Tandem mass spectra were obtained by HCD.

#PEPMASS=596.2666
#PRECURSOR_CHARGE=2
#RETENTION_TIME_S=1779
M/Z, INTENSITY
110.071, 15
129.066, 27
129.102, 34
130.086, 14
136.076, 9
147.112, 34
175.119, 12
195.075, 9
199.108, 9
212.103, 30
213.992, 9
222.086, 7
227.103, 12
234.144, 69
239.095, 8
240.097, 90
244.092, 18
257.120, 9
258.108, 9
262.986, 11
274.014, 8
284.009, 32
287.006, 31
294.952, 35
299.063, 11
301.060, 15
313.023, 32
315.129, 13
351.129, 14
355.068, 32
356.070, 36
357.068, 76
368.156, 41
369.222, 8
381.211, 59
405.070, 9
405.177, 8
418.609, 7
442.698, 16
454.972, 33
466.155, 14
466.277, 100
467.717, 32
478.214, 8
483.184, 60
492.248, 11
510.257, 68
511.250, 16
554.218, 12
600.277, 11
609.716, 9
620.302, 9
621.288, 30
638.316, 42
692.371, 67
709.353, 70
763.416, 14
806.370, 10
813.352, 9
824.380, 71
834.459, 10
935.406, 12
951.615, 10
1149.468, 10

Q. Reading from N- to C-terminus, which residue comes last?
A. Lysine, K.

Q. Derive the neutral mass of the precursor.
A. Evaluating 2 × (m/z − 1.00728) gives 1190.519 Da.

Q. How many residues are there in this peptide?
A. Residues: 10.

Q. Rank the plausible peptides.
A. (-17.03)-QQQDAQEFSK - 0.99

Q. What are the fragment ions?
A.
mz,ion
147.11,y1+
234.14,y2+
381.21,y3+
510.26,y4+
638.32,y5+
709.35,y6+
824.38,y7+
240.10,b2+
368.16,b3+
483.18,b4+
554.22,b5+
129.10,y1-H2O+
130.09,y1-NH3+
492.25,y4-H2O+
620.30,y5-H2O+
621.29,y5-NH3+
806.37,y7-H2O+
935.41,y8-NH3+
467.72,y8-H2O++
222.09,b2-H2O+
351.13,b3-NH3+
466.16,b4-NH3+
212.10,a2+
244.09,int QD
258.11,int QE
315.13,int QDA
405.18,int QEF